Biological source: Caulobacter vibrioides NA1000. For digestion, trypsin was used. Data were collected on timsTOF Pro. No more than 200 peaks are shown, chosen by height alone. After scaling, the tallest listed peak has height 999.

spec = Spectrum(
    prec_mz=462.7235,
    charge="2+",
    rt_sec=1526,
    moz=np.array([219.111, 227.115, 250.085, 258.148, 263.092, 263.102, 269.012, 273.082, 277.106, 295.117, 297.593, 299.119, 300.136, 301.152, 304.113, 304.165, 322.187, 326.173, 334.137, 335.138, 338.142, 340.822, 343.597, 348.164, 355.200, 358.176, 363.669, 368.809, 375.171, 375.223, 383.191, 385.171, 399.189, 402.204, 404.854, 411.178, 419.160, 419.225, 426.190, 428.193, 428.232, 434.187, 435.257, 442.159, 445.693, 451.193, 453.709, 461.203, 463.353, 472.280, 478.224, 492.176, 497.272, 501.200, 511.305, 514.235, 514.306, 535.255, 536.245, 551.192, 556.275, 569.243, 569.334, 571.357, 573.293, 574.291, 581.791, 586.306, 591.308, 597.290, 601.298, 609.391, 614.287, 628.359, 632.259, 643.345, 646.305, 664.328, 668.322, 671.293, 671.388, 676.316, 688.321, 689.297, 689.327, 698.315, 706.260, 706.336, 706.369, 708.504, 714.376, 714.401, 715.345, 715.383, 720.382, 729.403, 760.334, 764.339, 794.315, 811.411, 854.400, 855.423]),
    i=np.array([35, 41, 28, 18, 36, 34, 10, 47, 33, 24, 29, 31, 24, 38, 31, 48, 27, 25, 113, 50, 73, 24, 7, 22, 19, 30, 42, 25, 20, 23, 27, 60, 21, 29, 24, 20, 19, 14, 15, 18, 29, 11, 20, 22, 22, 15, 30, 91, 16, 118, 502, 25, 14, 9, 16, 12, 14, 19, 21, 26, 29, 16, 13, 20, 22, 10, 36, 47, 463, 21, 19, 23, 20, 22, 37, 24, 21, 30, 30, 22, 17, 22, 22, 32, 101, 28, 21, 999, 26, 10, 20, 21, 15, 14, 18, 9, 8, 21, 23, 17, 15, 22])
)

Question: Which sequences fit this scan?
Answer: AFDLSSER
Match confidence: 0.98
Not ruled out: nothing close

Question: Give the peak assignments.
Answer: 219.111: b(2), 263.102: internal FD, 304.113: internal SSE, 304.165: y(2), 334.137: b(3), 335.138: b(3) isotope, 478.224: y(4), 573.293: y(5)-H2O, 591.308: y(5), 688.321: y(6)-H2O, 689.297: y(6)-NH3, 706.336: y(6)

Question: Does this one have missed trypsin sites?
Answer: None.

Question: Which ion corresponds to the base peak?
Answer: The ion y(6) gives the peak at m/z 706.336; it corresponds to the last 6 residues (DLSSER), charge 1+.

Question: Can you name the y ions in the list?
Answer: y2, y4, y5 and y6.